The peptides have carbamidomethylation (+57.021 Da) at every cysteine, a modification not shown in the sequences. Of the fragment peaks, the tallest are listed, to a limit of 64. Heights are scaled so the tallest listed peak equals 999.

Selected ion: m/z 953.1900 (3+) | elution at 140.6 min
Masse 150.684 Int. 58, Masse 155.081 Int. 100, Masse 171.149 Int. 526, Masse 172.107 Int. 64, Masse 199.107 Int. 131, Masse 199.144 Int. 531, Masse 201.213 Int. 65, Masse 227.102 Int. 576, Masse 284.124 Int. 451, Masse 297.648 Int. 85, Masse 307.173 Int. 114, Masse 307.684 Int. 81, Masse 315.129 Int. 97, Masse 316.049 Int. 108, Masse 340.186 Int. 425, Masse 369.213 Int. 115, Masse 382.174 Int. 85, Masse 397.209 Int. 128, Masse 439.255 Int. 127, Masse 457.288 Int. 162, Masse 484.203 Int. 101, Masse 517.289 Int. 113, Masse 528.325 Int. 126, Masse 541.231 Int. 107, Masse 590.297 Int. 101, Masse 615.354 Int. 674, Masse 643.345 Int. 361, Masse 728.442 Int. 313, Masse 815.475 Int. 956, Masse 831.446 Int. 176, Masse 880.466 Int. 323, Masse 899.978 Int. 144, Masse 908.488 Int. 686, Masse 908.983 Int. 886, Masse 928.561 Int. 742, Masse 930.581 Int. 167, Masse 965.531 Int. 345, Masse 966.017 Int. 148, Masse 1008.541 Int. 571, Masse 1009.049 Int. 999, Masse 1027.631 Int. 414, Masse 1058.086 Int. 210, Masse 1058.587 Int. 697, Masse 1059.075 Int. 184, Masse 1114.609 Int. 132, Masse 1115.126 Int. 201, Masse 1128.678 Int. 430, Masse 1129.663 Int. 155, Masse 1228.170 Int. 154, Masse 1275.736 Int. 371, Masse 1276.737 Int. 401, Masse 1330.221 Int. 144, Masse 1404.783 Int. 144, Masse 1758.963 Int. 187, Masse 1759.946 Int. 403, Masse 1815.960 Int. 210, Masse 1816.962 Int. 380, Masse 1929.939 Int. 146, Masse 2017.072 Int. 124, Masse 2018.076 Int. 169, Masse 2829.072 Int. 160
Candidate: VVFGPELVSLGPEEQ(+0.98)FTVLSLSAGRPK (80%); or VVFGPELVSLGPEEQFTVLSLSAGRPK at M+1 (5%)
Protein match: Major vault protein (MVP, Q14764)
Position in protein: 480-506
Species: Homo sapiens
Assigned peaks, taking the likeliest candidate: int GP at 155.081; a2 at 171.149; int PE-CO at 199.107; b2 at 199.144; int PE at 227.102; int GPE at 284.124; int PEL at 340.186; int GPEL at 397.209; int PELV at 439.255; y4 at 457.288; y5 at 528.325; y6 at 615.354; y7 at 728.442; y8 at 815.475; y16(2+) at 880.466; y17-H2O(2+) at 899.978; y17(2+) at 908.983; y9 at 928.561; y18(2+) at 965.531; y19(2+) at 1009.049; y10 at 1027.631; y20(2+) at 1058.587; y21(2+) at 1115.126; y11 at 1128.678; y23(2+) at 1228.170; y12 at 1275.736; y12 iso1 at 1276.737; y25(2+) at 1330.221; y13 at 1404.783; y16 at 1759.946; y17 at 1816.962; y19 at 2017.072; y19 iso1 at 2018.076

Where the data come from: Species of origin: Homo sapiens. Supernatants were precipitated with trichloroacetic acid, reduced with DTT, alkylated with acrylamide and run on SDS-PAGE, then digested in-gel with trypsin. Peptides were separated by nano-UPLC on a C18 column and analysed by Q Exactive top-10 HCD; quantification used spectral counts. Experimental condition: material: monocyte culture supernatant (secretome); method: SDS-PAGE in-gel digest, nanoLC-MS/MS Q Exactive HCD, label-free. Peptides were produced with trypsin as the protease. Dissociation method: HCD.